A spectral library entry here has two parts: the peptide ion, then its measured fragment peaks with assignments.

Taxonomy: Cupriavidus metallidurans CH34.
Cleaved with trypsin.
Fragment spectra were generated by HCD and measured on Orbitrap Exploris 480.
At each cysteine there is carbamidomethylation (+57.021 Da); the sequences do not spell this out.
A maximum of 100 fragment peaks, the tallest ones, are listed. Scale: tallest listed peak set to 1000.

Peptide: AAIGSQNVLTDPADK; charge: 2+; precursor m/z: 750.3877
175.119  192
200.103  92
216.100  90 SQ internal
228.137  65
244.129  67 y(2)-H2O
262.141  182 y(2)
333.175  89 y(3)
412.226  81 y(4)-H2O
430.229  1000 y(4)
486.224  150
527.245  76 y(5)-H2O
529.274  125
543.207  81
545.258  206 y(5)
646.306  203 y(6)
716.378  146
759.393  367 y(7)
839.405  79
859.460  78
972.498  110 y(9)
1002.461  110
1244.611  246 y(12)
Confidence: 0.99

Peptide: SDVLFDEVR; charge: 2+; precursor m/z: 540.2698
115.086  23
116.070  14
120.081  527 imm. F
129.102  80
130.086  26
136.075  114
138.066  16
147.113  24
155.118  28
157.061  17
158.092  50 y(1)-NH3
166.061  35
175.071  18 a(2)
175.119  352 y(1)
178.086  12
183.113  11
183.148  32
185.165  28
203.066  57 b(2)
203.118  155
204.089  12
209.140  86
211.145  17
212.118  12
214.086  666
219.116  39
220.107  33
223.108  90
223.155  155
226.154  16
231.112  203
233.128  52
237.135  156
247.113  19
251.100  13
251.150  123
261.124  43
274.186  34 y(2)
275.147  11
278.085  42
278.149  22
295.110  322
302.135  41 b(3)
302.187  41
303.143  16
312.171  13
320.171  55
321.155  29
330.182  72
338.180  25
343.192  322
348.165  29
350.218  110
375.202  32
384.169  38
392.726  94
394.177  59
397.718  17
403.233  35 y(3)
412.163  31
417.226  41
418.208  192
421.239  36
425.733  27
433.253  19
434.246  106
435.235  1000
439.244  67 y(7)²⁺
466.243  65
467.240  114
497.259  15
503.243  78
505.240  12
507.779  198
518.256  31 y(4)
531.227  94
543.360  17
548.319  526
552.332  39
580.322  52
616.328  45
644.326  27
645.318  16
665.324  134 y(5)
668.349  21
685.377  706
767.410  14
770.362  11
778.409  111 y(6)
784.257  12
784.446  469
784.631  12
794.430  13
814.477  28
867.482  65
869.484  11
877.482  30 y(7)
899.396  31
900.421  11
931.480  13
Confidence: 0.99

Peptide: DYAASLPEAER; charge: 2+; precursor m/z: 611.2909
129.102  263
136.076  336 imm. Y
147.114  102
159.112  85
175.119  299 y(1)
235.112  119
251.102  1000 a(2)
279.098  543 b(2)
350.135  288 b(3)
375.203  98 y(3)
391.482  84
601.291  659 y(5)
675.243  91
801.418  525 y(7)
872.445  465 y(8)
943.487  360 y(9)
950.482  97
Confidence: 0.99

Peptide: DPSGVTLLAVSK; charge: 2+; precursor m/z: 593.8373
125.071  72
129.102  387 y(1)-H2O
130.086  129 y(1)-NH3
131.081  68
136.076  566
136.758  44
143.118  183 AV-CO internal
145.061  60 SG internal
147.113  250 y(1)
157.097  121 GV internal
157.133  85 LA-CO internal
159.077  63
159.092  84
167.082  152
171.114  80 AV internal
173.129  76
175.119  189
181.097  65
183.578  38
185.092  1000 a(2)
185.112  57
185.128  62 LA internal
186.091  54
187.109  78 VS internal
195.077  86 b(2)-H2O
197.129  79 TL-H2O internal
199.108  51
213.086  391 b(2)
215.140  159 TL internal
216.135  96 y(2)-H2O
219.115  47
223.107  105
226.118  120
228.135  50
234.145  450 y(2)
235.107  48
240.099  60
240.133  51
242.114  56 PSG internal
264.097  89
269.127  47
282.108  255 b(3)-H2O
296.197  88
298.213  86 LLA internal
300.119  172 b(3)
313.187  91
321.119  82
328.223  158 TLL internal
332.165  44
333.211  231 y(3)
339.129  250 b(4)-H2O
341.222  56
357.141  180 b(4)
367.235  51
371.227  44 GVTL internal
385.245  61
399.190  37
399.261  149 TLLA internal
404.249  250 y(4)
428.214  71 a(5)
440.250  76
456.207  95 b(5)
498.327  91
517.336  254 y(5)
536.319  88 y(11)²⁺
537.334  62
553.334  50
555.346  75
557.259  81 b(6)
624.374  69
628.385  47
630.418  185 y(6)
642.380  100
652.333  98 b(7)-H2O
657.389  51
708.358  59
731.462  489 y(7)
830.534  136 y(8)
854.458  62 b(9)
887.551  280 y(9)
974.583  318 y(10)
1198.179  55
Confidence: 0.99

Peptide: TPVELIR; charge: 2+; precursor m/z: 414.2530
87.100  227
89.012  53
101.107  113
102.054  55 imm. E
104.053  288
110.071  682
112.087  57 imm. R-NH3
116.070  86
120.080  232
121.085  60
127.087  106
129.102  667
130.065  142
130.086  182
131.118  76
136.075  483
136.086  45
141.102  114
143.118  69
147.113  408
153.101  69
158.093  71 y(1)-NH3
159.092  186
162.037  403
169.096  61
169.133  408
170.060  157
171.112  281 a(2)
173.130  105
175.119  319 y(1)
181.095  58 b(2)-H2O
184.063  66
187.086  82
189.048  172
197.129  124
199.107  154 b(2)
200.016  480
200.140  96
209.103  175
217.043  96
217.137  229
226.155  227
235.108  56
237.137  49
244.165  1000
244.194  85
271.176  51 y(2)-NH3
288.203  99 y(2)
294.136  81
309.082  78
315.202  176 y(5)²⁺
318.154  57
322.130  234
338.182  84
357.190  64
363.731  386 y(6)²⁺
366.148  68
393.166  87
401.287  170 y(3)
409.206  111 b(4)-H2O
409.707  123
410.202  68
478.267  108
501.740  127
503.217  67
512.316  79 y(4)-H2O
530.329  675 y(4)
558.201  54
560.200  55
574.245  147
583.354  72
609.305  100
629.399  692 y(5)
660.282  60
680.337  183
681.344  191
687.274  67
688.271  97
696.441  78
726.452  171 y(6)
727.445  65
759.312  54
817.409  115
818.399  226
819.419  77
Confidence: 0.99